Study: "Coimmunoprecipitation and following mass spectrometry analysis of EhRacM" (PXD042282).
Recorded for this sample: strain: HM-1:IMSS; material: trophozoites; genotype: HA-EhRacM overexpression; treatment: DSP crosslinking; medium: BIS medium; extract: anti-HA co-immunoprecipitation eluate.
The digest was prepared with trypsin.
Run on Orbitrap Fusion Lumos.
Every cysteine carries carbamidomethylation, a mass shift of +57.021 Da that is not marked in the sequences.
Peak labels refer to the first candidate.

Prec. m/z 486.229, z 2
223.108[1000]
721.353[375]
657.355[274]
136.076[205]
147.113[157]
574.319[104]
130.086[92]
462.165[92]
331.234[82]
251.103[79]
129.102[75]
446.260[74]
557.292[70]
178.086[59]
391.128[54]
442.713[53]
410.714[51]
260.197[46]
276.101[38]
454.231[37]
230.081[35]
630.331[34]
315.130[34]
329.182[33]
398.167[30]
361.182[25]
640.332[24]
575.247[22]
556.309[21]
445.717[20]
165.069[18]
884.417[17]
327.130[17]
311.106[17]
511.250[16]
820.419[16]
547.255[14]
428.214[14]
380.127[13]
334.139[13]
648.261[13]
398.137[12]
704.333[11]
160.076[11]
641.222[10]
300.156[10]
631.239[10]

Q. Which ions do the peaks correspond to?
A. 147.113 y1 +K, 260.197 y2 +L, 331.234 y3 +A, 446.260 y4 +D, 574.319 y5 +Q, 721.353 y6 +M[+15.9949], 361.182 y6 2+, 884.417 y7 +Y, 442.713 y7 2+, 251.103 b2 +SY, 398.137 b3 +M[+15.9949], 641.222 b5 +QD, 129.102 y1-H2O, 130.086 y1-NH3, 556.309 y5-H2O, 557.292 y5-NH3, 657.355 y6-CH4SO, 704.333 y6-NH3, 329.182 y6-CH4SO 2+, 820.419 y7-CH4SO, 410.714 y7-CH4SO 2+, 334.139 b3-CH4SO, 380.127 b3-H2O, 648.261 b6-CH4SO, 223.108 a2, 454.231 p-CH4SO 2+, 276.101 int M[+15.9949]Q, 300.156 int DAL, 311.106 int YM[+15.9949], 315.130 int QDA, 391.128 int M[+15.9949]QD, 428.214 int QDAL, 462.165 int M[+15.9949]QDA, 136.076 immonium Y

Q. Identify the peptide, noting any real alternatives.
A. SYM[+15.9949]QDALK
How sure: 99%

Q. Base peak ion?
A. m/z 223.108 is labelled a2, which refers to the first 2 residues (SY), charge 1+, minus CO.

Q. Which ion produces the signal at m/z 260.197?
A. The identity of the m/z 260.197 peak is y2: the last 2 residues (LK), charge 1+.